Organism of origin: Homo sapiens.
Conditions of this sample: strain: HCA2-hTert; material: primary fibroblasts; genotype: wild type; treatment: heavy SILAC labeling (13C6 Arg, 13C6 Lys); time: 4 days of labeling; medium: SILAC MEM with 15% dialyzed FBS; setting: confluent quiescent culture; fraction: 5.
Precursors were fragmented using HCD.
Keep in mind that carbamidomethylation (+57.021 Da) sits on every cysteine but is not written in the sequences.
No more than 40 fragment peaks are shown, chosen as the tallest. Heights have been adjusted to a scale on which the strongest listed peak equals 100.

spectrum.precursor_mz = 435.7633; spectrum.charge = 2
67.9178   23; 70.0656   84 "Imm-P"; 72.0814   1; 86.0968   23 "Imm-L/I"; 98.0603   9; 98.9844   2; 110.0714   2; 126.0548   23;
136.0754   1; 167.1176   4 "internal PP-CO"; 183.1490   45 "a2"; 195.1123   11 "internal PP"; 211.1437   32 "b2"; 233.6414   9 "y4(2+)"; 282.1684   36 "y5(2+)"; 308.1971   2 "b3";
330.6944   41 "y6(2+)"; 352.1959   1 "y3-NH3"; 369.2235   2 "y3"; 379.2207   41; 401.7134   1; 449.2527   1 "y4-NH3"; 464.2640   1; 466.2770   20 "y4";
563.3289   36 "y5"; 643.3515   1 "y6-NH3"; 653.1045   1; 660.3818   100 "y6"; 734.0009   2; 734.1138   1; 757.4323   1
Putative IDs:
* PLPPPPPR: 0.95
Mods: none
Intensity explained: 80%
Order not fixed by the main ion series: P1-L2, P6-R8